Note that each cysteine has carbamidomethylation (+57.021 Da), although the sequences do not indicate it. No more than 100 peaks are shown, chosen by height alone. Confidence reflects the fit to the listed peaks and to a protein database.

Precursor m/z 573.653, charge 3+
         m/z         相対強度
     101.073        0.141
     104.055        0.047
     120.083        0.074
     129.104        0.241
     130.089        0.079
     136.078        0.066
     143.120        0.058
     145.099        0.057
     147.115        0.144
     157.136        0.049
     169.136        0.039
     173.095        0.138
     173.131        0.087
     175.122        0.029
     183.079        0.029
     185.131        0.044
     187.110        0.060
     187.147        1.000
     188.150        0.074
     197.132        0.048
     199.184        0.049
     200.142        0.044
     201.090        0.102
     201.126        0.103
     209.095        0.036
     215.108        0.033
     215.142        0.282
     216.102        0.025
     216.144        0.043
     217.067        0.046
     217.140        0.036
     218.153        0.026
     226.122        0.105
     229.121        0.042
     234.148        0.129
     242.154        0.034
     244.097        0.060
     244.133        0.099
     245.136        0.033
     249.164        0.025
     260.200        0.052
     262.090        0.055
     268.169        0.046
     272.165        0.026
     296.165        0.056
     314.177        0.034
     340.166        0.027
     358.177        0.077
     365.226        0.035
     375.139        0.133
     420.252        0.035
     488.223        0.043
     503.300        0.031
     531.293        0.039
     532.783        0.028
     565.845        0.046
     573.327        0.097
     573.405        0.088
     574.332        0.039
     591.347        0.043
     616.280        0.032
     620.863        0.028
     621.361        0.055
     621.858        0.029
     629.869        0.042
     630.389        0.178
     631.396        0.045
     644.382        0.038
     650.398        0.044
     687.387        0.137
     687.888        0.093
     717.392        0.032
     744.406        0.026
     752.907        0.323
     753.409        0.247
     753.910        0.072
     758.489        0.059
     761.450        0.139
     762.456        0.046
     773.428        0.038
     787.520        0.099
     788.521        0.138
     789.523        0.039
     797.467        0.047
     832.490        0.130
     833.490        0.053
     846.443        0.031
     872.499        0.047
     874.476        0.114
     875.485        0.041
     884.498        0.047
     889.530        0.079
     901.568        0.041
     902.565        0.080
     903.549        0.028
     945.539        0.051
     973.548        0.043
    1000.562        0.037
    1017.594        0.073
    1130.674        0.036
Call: TLMDQLQMKPLSVSK [confident]
Mods: none | Theoretical neutral mass: 1717.9107 Da | Intensity explained: 57% | Bonds covered: 11 of 14 | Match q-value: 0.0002 | Measured neutral mass: 1717.937 Da
Peak labels:
101.073	immonium Q
104.055	immonium M
129.104	y1-18
130.089	y1-17
147.115	y1
173.131	internal LS-28
187.110	internal SV
187.147	a2
188.150	a2 isotope
197.132	b2-18
201.126	internal LS
215.142	b2
216.102	internal DQ-28
216.144	b2 isotope
217.140	internal LM-28
234.148	y2
242.154	internal QL
244.097	internal DQ
245.136	internal LM
375.139	internal MDQ
420.252	y4
488.223	internal LMDQ
565.845	y10^2+
620.863	y11-18^2+
621.361	y11-17^2+
621.858	y11-17^2+ isotope
629.869	y11^2+
630.389	y6
631.396	y6 isotope
687.387	y12^2+
687.888	y12^2+ isotope
752.907	y13^2+
753.409	y13^2+ isotope
753.910	y13^2+ 2nd isotope
758.489	y7
872.499	y8-17
889.530	y8
1000.562	y9-17
1017.594	y9
1130.674	y10
Probably mixed in: DKNPLLVFAK (2+, m/z 572.85): y2 218.153, b2 244.133, b3 358.177, y3 365.226, y7 787.520, y8 901.568

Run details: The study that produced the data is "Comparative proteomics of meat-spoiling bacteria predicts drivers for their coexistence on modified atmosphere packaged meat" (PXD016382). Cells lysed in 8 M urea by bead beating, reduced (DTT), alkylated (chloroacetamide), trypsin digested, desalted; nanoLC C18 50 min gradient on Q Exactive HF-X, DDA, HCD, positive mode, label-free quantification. Experimental condition: material: bacterial cells; medium: meat simulation medium; time: exponential growth phase. The proteins had been digested by trypsin. Instrument = Q Exactive HF-X; fragmentation = HCD.